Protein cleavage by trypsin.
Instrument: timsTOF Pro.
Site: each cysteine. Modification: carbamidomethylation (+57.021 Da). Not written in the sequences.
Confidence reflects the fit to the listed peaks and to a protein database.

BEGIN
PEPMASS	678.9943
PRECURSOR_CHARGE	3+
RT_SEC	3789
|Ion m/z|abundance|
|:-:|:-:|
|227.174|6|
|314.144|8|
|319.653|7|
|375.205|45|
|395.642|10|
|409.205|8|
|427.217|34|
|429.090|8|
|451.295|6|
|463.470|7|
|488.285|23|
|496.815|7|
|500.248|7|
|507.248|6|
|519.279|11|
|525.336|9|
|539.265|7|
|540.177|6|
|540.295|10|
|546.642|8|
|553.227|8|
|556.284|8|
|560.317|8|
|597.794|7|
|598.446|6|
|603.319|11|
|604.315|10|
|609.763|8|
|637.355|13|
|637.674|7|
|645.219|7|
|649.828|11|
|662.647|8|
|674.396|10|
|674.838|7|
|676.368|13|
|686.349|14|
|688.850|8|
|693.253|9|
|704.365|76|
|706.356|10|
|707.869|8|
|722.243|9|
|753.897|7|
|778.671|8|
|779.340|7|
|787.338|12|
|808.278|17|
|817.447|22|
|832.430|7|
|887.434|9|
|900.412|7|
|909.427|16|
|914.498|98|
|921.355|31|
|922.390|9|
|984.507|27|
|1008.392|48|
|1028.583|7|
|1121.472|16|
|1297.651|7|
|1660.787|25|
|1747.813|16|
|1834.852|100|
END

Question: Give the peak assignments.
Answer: 375.205 -> y3 +PMK | 488.285 -> y4 +L | 603.319 -> y5 +D | 704.365 -> y6 +T | 817.447 -> y7 +I | 914.498 -> y8 +P | 1747.813 -> y15 | 1834.852 -> y16 +S | 1008.392 -> b9 | 1121.472 -> b10 +L | 609.763 -> b11^2+ +P | 1660.787 -> b15 | 686.349 -> y6-H2O | 909.427 -> y16-NH3^2+ | 427.217 -> int. PITD | 637.355 -> int. PITDLP

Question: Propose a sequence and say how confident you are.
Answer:
1. SISSCDDKDLPITDLPMK | almost certain

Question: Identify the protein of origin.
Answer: DBH-like monooxygenase protein 2 homolog isoform X1 (LOC113076248, A0A6P6N6B5, Carassius auratus), residues 142 to 159.